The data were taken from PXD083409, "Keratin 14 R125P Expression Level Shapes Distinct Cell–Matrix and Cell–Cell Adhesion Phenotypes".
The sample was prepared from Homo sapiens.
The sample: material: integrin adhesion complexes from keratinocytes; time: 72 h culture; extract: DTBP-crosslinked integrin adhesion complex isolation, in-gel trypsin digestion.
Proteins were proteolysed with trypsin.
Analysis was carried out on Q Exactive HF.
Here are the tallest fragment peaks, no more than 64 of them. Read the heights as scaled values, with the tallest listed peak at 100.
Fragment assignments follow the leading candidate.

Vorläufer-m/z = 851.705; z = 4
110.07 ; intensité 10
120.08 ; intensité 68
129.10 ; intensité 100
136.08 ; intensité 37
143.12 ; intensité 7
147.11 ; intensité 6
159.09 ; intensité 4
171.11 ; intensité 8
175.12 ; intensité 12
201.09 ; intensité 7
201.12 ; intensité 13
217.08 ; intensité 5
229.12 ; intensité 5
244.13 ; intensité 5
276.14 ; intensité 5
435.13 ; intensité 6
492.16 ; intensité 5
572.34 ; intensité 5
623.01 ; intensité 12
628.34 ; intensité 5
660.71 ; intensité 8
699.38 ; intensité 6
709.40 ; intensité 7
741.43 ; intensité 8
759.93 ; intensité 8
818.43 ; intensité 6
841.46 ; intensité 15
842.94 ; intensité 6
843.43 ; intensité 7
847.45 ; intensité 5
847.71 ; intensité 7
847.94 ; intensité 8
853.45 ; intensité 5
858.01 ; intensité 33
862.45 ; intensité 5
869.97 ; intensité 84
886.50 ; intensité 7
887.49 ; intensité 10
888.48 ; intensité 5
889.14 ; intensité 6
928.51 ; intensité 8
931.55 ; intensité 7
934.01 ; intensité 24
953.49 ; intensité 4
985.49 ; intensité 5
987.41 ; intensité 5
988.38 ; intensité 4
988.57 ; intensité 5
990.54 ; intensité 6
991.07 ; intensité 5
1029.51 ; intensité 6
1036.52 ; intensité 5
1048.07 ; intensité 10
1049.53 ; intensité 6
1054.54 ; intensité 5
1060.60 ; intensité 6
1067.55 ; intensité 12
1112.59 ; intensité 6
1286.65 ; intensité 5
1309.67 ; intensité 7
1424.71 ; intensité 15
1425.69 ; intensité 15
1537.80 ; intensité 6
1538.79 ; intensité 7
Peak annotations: y1+ +R at 175.12, y12++ at 709.40, y13++ +T at 759.93, y14++ +Y at 841.46, y15++ +G at 869.97, y16++ +K at 934.01, y16+++ at 623.01, y17++ +L at 990.54, y17+++ at 660.71, y18++ +D at 1048.07, y19++ +E at 1112.59, y23+++ at 888.48, b3+ +SGV at 244.13, b6+ +EVR at 628.34, b7+ +L at 741.43, b10+ +PND at 1067.55, b12+ +LE at 1309.67, b13+ +D at 1424.71, b14+ +L at 1537.80, y7-NH3+ at 853.45, b10-H2O+ at 1049.53, b18-NH3++ at 985.49, precursor-NH3++++ at 847.45, internal SL at 201.12, internal VE at 229.12, Imm-F at 120.08, Imm-Y at 136.08, b14+ iso1 at 1538.79
Candidate: SGVEVRLPNDLEDLKGYTSLSLFLQRPNSR (strong)
Modifications: none; Backbone bonds with an ion: 13 of 29; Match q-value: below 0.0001; Taxon: Homo sapiens; Observed mass: 3402.791 Da; Stretches of unproven order: S1-V3, E4-R6, P8-D10, S19-S29